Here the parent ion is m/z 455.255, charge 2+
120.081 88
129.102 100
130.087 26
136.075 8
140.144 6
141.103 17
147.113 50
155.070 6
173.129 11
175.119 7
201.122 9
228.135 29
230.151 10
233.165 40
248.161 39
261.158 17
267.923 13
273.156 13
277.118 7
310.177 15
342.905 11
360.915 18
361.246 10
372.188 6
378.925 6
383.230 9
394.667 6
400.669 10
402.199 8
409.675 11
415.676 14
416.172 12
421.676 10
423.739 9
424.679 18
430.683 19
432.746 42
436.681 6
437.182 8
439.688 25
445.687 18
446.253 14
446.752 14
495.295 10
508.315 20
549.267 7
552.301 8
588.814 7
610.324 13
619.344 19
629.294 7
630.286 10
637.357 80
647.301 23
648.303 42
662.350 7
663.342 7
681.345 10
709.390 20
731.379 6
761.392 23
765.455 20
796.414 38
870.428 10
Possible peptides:
1. [Carbamidomethyl]-SKEFLTK - 80%
Peak labels: 120.08 = immonium F | 129.10 = y1-H2O | 130.09 = y1-NH3 | 147.11 = y1 | 230.15 = y2-H2O | 248.16 = y2 | 273.16 = b2 | 310.18 = y5-H2O++ | 361.25 = y3 | 383.23 = y6++ | 402.20 = b3 | 446.25 = p-H2O++ | 446.75 = p-H2O++ M+1 | 508.32 = y4 | 549.27 = b4 | 619.34 = y5-H2O | 637.36 = y5 | 662.35 = b5 | 765.46 = y6

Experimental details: Organism of origin: Homo sapiens. The sample: strain: HEK293A; material: cell lysate immunoprecipitate; extract: S-protein agarose pull-down, SDS-PAGE gel slices, trypsin digest. Enzyme: trypsin. Mass spectrometer LTQ Orbitrap Elite, fragmentation HCD.